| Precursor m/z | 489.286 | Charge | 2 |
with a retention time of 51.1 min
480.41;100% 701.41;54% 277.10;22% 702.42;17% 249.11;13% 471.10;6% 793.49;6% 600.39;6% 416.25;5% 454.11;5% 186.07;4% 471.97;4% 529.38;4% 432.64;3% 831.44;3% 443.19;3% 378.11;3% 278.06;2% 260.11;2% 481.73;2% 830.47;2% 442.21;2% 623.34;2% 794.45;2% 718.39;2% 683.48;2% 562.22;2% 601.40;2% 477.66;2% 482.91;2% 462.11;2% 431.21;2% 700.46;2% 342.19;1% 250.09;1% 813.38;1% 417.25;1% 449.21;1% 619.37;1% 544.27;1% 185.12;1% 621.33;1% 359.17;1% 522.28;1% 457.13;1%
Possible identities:
- FETALGVLK - 0.99
Modifications: none; Chemical formula: C46H76N10O13; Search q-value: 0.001; Precursor neutral mass: 976.557 Da
Ions assigned: 480.41: p-H2O 2+, 701.41: y7, 277.10: b2, 702.42: y7 M+1, 249.11: a2, 600.39: y6, 416.25: y4, 529.38: y5, 831.44: b8, 378.11: b3, 830.47: y8, 601.40: y6 M+1, 417.25: y4 M+1

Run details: The digestion used trypsin. Note that fragmentation was by CID. Fragment masses are of low resolution, good to about 0.5 m/z.